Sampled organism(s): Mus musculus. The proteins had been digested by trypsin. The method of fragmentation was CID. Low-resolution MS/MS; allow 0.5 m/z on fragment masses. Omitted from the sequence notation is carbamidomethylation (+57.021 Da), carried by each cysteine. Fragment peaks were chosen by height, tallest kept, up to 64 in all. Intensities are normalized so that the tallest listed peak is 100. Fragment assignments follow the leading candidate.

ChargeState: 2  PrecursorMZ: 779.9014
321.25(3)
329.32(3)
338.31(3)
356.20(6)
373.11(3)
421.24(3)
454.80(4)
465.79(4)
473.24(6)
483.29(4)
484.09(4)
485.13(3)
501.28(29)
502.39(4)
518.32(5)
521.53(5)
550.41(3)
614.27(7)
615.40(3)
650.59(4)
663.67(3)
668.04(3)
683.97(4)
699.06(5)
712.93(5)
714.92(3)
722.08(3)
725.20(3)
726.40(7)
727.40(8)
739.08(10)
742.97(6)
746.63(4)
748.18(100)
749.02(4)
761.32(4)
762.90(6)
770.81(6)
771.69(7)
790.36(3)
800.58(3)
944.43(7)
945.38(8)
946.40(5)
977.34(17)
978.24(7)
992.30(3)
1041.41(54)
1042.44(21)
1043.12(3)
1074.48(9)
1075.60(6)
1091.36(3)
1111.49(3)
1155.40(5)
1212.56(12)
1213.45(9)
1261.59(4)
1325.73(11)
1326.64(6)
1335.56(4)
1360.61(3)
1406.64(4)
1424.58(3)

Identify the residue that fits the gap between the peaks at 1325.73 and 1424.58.
They sit 98.85 apart, and that matches valine (V) (residue mass 99.07).

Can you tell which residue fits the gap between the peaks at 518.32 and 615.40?
The gap equals 97.08 and corresponds to proline (P), which has a residue mass of 97.05.

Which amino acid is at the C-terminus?
It is lysine (K).

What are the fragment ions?
338.31 y(3) +NAK(+6) | 614.27 y(5) +EM(ox) | 944.43 y(8) +SNE | 1041.41 y(9) +P | 1155.40 y(10) +N | 1212.56 y(11) +G | 1325.73 y(12) +L | 1424.58 y(13) +V | 712.93 y(13)++ | 518.32 b(5) | 615.40 b(6) +P | 1074.48 b(10) | 1335.56 b(12) +M(ox)N | 321.25 y(3)-NH3 | 329.32 b(3)-H2O | 501.28 b(5)-NH3 | 502.39 b(5)-NH3 isotope | 1042.44 y(9) isotope | 1075.60 b(10) isotope | 1213.45 y(11) isotope | 1326.64 y(12) isotope

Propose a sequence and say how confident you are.
K(+6)VLGNPSNEEM(ox)NAK(+6) (confidence 0.99)

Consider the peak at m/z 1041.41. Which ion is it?
Assignment for m/z 1041.41: y(9), i.e. the last 9 residues (PSNEEMNAK), charge 1+.

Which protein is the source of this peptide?
Myosin light chain 1/3, skeletal muscle isoform (Myl1, P05977), residues 87 to 100.

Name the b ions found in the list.
b5, b6, b10 and b12.